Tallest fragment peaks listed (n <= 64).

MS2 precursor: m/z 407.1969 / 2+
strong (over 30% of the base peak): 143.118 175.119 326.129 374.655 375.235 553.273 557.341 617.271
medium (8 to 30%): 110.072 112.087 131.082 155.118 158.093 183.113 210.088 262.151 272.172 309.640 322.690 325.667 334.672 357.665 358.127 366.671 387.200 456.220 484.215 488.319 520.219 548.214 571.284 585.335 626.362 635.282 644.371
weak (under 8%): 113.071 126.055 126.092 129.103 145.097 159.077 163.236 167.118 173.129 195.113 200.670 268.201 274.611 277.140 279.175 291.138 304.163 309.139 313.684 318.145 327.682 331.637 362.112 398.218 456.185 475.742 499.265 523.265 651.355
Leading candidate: ASS(ph)LLSR
Probability: 98%
Lower-ranked matches: none found
Elemental formula: C30H57N10O14P
Explained intensity: 28%
Source protein: Protein PRRC2A (PRRC2A, P48634)
Protein positions: 158-164
Species: Homo sapiens
Observed mass: 812.379 Da
Order not fixed by the main ion series: A1-S2
Matched peaks:
175.119  y1
262.151  y2
375.235  y3
488.319  y4
159.077  b2
158.093  y1-NH3
557.341  y5-H3PO4
279.175  y5-H3PO4(2+)
644.371  y6-H3PO4
322.690  y6-H3PO4(2+)
131.082  a2
112.087  R-NH3 immonium

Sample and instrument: Organism of origin: Homo sapiens. The study examines the signalling pathways downstream of the mammalian 3' end processing factor CFIm. Human cell lines with siRNA knockdown or stable overexpression of CFIm25 (NUDT21) or CFIm68 (CPSF6) were profiled by multi-omics, including TMT-labelled proteome and phosphoproteome analysis. These runs are phosphopeptide-enriched TMT pools that each combine several conditions. Recorded for this sample: material: cultured cells (cell line). For these measurements the instrument was Q Exactive HF.